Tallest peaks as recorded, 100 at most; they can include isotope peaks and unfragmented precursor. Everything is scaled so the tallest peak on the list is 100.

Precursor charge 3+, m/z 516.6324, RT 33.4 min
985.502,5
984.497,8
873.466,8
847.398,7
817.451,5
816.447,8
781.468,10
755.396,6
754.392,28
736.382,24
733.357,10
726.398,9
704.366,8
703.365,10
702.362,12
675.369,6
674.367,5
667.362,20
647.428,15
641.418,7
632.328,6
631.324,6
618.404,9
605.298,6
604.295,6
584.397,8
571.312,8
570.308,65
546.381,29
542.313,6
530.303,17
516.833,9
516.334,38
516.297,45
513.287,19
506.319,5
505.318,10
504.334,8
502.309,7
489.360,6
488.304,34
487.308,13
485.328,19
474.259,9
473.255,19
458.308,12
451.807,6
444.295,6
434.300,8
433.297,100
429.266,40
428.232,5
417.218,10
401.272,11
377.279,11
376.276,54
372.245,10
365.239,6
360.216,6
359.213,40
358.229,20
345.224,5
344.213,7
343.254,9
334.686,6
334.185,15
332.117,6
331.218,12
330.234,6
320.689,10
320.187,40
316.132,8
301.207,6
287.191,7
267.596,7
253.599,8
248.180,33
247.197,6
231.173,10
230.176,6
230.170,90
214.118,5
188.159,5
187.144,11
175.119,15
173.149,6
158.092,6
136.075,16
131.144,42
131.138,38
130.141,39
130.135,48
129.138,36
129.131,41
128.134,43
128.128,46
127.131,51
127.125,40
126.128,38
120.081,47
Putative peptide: [TMT6plex]-EPGGPSFTIGK[TMT6plex]
Probability: 99%
Precursor mass error: -0.5 ppm | Matched intensity: 59% | Bond coverage: 9 of 10 | From protein: Glutamate receptor ionotropic, NMDA 2B (Grin2b, Q00960) | Neutral mass: 1546.875 Da | Residues the ladder does not order: P2-G3
Identified fragments:
m/z 120.081: imm. F
m/z 126.128: reporter ion
m/z 127.125: reporter ion
m/z 127.131: reporter ion
m/z 128.128: reporter ion
m/z 128.134: reporter ion
m/z 129.131: reporter ion
m/z 129.138: reporter ion
m/z 130.135: reporter ion
m/z 130.141: reporter ion
m/z 131.138: reporter ion
m/z 131.144: reporter ion
m/z 230.170: tag ion
m/z 231.173: tag ion 13C
m/z 331.218: a1
m/z 359.213: b1
m/z 360.216: b1 13C
m/z 376.276: y1
m/z 377.279: y1 13C
m/z 433.297: y2
m/z 434.300: y2 13C
m/z 513.287: b3
m/z 542.313: a4
m/z 546.381: y3
m/z 570.308: b4
m/z 571.312: b4 13C
m/z 647.428: y4
m/z 667.362: b5
m/z 726.398: a6
m/z 736.382: b6-H2O
m/z 754.392: b6
m/z 755.396: b6 13C
m/z 984.497: b8-H2O
m/z 985.502: b8-H2O 13C

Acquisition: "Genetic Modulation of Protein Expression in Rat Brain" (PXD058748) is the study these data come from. Organism: Rattus norvegicus. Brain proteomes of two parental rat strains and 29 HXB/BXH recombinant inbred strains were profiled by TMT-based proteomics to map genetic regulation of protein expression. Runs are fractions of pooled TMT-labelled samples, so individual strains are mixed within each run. Sample conditions: material: whole brain. Protein cleavage by trypsin. The mass spectrometer used was Orbitrap Fusion, with HCD as the fragmentation method.